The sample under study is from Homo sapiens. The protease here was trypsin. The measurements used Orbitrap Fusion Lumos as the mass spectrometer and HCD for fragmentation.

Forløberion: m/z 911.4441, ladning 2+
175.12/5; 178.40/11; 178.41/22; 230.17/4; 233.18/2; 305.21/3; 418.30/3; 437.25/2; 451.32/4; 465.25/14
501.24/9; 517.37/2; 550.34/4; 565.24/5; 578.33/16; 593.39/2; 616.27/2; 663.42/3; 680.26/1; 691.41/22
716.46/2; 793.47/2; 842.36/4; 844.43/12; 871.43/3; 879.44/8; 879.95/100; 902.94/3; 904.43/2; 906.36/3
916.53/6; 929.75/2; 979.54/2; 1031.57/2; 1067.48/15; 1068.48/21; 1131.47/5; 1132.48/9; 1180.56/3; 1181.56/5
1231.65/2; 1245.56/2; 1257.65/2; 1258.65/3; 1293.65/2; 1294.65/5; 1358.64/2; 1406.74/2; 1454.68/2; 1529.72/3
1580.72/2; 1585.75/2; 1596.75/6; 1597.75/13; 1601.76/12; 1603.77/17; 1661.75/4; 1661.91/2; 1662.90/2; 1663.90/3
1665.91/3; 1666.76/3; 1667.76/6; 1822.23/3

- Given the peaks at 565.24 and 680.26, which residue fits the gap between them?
  The observed gap, 115.02, agrees with the residue mass of aspartate (D), 115.03.

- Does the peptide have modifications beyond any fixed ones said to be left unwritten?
  Yes. To be listed: a TMTpro tag on the N-terminus, carbamidomethylation on C1 and oxidation on M9.

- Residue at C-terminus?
  Arginine [R].

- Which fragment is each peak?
  y1+: 175.12
y4+: 565.24
y5+: 680.26
y7+: 906.36
y9+: 1131.47
b1+: 465.25
b2+: 578.33
b3+: 691.41
b5+: 916.53
b8+: 1257.65
y4-CH4SO+: 501.24
y5-CH4SO+: 616.27
y7-CH4SO+: 842.36
y9-CH4SO+: 1067.48
y10-CH4SO+: 1180.56
y11-CH4SO+: 1293.65
a1+: 437.25
a2+: 550.34
a3+: 663.42
p-CH4SO++: 879.44
tag ion: 305.21

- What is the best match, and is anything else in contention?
  [TMTpro]-C[Carbamidomethyl]ILPQPEDM[Oxidation]NER
Confidence: 99%
Also possible: none

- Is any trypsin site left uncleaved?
  None present.

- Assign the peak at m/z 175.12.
  The identity of the m/z 175.12 peak is y1+: the last residue (R), charge 1+.